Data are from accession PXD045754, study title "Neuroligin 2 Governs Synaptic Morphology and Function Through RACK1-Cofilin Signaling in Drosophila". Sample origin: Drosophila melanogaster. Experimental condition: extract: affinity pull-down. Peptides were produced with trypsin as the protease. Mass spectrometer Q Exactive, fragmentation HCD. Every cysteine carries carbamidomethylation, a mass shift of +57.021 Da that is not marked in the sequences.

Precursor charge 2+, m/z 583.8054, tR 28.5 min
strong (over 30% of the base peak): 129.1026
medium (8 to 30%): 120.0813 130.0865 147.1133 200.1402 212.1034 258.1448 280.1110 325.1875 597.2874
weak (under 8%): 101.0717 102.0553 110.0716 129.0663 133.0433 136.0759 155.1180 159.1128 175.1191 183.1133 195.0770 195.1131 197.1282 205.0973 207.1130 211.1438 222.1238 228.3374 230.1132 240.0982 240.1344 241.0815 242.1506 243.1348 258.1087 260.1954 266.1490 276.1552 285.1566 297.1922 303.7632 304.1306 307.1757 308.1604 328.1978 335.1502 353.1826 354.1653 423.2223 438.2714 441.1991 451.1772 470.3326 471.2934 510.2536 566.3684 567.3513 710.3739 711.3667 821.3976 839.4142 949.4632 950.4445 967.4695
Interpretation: AKQELSSFEK (confidence 0.99)
Chemical formula: C51H83N13O18
Explained intensity: 56%
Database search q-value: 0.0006
What each peak is: 101.0717 (imm. Q), 102.0553 (imm. E), 120.0813 (imm. F), 129.1026 (y1-H2O), 130.0865 (y1-NH3), 147.1133 (y1), 183.1133 (b2-NH3), 200.1402 (b2), 258.1448 (y2-H2O), 276.1552 (y2), 328.1978 (b3), 423.2223 (y3), 510.2536 (y4), 597.2874 (y5), 710.3739 (y6), 821.3976 (y7-H2O), 839.4142 (y7), 949.4632 (y8-H2O), 950.4445 (y8-NH3), 967.4695 (y8)